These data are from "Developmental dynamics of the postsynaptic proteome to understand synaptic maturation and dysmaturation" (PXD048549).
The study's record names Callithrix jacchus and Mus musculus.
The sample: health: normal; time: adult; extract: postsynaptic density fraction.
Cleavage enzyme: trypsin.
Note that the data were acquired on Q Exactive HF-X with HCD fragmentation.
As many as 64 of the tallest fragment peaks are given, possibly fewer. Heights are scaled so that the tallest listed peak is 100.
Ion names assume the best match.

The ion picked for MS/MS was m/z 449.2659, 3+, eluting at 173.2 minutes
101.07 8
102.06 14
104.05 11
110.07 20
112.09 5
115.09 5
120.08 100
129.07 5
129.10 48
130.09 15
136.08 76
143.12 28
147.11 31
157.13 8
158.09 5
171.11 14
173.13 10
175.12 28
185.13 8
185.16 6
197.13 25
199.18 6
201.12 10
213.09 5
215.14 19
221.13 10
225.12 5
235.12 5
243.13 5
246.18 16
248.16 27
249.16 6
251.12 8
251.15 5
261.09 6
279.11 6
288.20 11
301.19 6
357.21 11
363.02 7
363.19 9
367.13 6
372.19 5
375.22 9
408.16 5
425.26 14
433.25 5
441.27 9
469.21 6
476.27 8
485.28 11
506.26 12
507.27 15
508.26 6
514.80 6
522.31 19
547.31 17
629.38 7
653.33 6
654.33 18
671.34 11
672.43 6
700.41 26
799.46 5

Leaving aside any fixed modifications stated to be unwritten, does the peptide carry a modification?
No.

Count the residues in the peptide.
The peptide is 12 residues long.

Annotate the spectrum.
147.11 = y(1), 248.16 = y(2), 363.19 = y(3), 476.27 = y(4), 547.31 = y(5), 357.21 = y(10)^3, 433.25 = b(3), 629.38 = b(5), 700.41 = b(6), 129.10 = y(1)-H2O, 130.09 = y(1)-NH3, 249.16 = a(2), 112.09 = R-NH3 immonium, 136.08 = Y immonium

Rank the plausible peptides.
LYRPVAVALDTK, confident